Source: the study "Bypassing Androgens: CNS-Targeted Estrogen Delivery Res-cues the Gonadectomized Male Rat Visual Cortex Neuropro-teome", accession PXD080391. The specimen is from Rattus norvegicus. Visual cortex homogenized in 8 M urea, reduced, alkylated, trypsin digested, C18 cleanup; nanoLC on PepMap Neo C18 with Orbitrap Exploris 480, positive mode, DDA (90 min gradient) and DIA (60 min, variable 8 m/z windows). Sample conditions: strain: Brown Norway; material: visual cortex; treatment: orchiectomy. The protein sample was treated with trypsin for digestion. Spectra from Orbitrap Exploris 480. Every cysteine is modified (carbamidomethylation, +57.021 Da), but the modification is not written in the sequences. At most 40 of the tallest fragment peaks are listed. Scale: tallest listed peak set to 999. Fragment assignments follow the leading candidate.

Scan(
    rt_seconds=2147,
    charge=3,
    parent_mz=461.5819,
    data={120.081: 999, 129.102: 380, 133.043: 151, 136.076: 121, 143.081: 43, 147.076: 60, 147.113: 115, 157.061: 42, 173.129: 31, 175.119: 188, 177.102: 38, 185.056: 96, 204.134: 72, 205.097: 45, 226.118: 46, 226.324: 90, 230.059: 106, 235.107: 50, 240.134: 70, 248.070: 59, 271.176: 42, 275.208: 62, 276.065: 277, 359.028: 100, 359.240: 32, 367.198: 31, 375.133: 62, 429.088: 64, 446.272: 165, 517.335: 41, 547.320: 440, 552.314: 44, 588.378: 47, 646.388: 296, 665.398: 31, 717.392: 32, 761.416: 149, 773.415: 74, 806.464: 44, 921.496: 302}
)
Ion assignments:
m/z 147.11: y1 +K
m/z 275.21: y2 +K
m/z 517.34: y4 +LE
m/z 588.38: y5 +A
m/z 129.10: y1-H2O
m/z 552.31: y9-NH3 2+
m/z 235.11: a2
m/z 120.08: immonium F
Possible peptides: {"FDKEFQALEKK": "good, 90%"}
Modifications: none; Theoretical neutral mass: 1381.7242 Da; Intensity explained: 34%; Observed mass: 1381.724 Da
Apparently also in the isolation window: CDVTSALR [z=2] - y1 175.12, b2 276.07, y3 359.24, b3 375.13, y4 446.27, y5 547.32, y6 646.39, y7 761.42